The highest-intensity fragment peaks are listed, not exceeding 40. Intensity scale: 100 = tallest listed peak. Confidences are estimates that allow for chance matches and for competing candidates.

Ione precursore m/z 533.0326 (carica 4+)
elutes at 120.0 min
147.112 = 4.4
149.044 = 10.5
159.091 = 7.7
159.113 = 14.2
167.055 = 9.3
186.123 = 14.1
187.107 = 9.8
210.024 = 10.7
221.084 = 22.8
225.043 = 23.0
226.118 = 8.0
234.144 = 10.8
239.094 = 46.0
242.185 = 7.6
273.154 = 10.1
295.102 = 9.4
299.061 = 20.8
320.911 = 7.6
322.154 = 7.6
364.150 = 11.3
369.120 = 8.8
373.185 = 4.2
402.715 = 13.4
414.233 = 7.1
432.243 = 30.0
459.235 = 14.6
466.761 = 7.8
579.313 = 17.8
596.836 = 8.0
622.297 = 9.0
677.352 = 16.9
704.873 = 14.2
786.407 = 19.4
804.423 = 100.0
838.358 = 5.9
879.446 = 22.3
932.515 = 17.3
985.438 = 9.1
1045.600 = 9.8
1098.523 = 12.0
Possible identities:
  VSGKWYSEFLKPQFPTSK (prob. 99%)
Mods: none
Elemental formula: C102H149N23O27
Calculated monoisotopic mass: 2128.0993 Da
Precursor error: +0.9 ppm
Bond coverage: 13 of 17
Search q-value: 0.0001
Measured neutral mass: 2128.101 Da
Explained peaks:
mz,ion
147.112,y(1)
159.091,Imm-W
159.113,a(2)
186.123,internal GK
187.107,b(2)
226.118,b(3)-H2O
234.144,y(2)
242.185,internal LK
273.154,internal SGK
364.150,internal SEF
373.185,internal PQF
402.715,y(7)++
414.233,y(4)-H2O
432.243,y(4)
459.235,internal SGKW
466.761,y(8)++
579.313,y(5)
596.836,y(10)++
677.352,y(17)+++
704.873,y(12)++
786.407,y(13)++
804.423,y(7)
879.446,y(14)++
932.515,y(8)
1045.600,y(9)

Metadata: This sample is of Arabidopsis thaliana origin. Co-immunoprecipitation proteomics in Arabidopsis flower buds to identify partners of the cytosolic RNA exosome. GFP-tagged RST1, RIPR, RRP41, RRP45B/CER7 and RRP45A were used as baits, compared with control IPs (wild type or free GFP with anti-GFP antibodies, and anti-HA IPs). Sample conditions: strain: Col-0; material: flower buds. The peptides come from proteins digested with trypsin. The peptides were measured on Q Exactive.